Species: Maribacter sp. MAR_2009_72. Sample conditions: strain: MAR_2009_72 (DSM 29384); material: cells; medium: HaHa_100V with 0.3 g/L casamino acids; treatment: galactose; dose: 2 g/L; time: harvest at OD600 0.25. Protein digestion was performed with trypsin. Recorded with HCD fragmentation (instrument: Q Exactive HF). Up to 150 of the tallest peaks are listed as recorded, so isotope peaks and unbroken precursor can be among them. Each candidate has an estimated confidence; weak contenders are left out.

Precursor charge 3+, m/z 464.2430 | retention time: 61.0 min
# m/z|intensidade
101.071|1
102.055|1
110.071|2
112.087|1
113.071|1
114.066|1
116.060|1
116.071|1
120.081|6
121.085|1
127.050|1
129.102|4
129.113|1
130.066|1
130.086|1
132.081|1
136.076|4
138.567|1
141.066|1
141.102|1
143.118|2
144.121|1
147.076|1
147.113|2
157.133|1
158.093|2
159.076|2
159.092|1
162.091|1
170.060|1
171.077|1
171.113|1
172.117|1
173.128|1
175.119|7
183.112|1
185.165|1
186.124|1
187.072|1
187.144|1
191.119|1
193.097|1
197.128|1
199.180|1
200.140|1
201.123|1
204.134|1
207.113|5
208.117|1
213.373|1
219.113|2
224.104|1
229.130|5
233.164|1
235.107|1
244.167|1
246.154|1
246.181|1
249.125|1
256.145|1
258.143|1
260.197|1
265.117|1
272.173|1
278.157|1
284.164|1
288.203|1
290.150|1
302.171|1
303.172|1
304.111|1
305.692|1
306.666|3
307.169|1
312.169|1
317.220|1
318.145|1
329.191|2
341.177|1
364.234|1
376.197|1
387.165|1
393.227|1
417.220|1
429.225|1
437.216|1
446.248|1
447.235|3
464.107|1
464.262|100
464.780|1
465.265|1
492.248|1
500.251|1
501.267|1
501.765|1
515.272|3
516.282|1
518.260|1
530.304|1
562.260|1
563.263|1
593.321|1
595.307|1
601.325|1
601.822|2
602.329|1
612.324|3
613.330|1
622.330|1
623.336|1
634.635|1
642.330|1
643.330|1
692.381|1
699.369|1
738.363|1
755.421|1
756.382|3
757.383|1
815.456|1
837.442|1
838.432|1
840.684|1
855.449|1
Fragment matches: 175.119 = y_1; 272.173 = y_2; 329.191 = y_3; 515.272 = y_4; 258.143 = y_4^2; 612.324 = y_5; 306.666 = y_5^2; 756.382 = y_7; 855.449 = y_8; 235.107 = b_2; 158.093 = y_1-NH3; 312.169 = y_3-NH3; 595.307 = y_5-NH3; 341.177 = y_6-H2O^2; 738.363 = y_7-H2O; 837.442 = y_8-H2O; 838.432 = y_8-NH3; 643.330 = y_12-H2O^2; 318.145 = b_3-H2O; 518.260 = b_5-H2O; 207.113 = a_2; 302.171 = int(TSL); 112.087 = Imm-R-NH3; 120.081 = Imm-F; 129.113 = Imm-R; 159.092 = Imm-W; 121.085 = Imm-F isotope; 208.117 = a_2 isotope; 307.169 = y_5^2 isotope; 613.330 = y_5 isotope; 757.383 = y_7 isotope
Suggested sequence: SFTSLVGSPWGPR
Certainty: firm, 99%
Close rivals: none
Elemental formula: C64H95N17O18
Monoisotopic mass: 1389.7041 Da
Share of listed intensity explained: 22%
Cleavages seen: 8 of 12
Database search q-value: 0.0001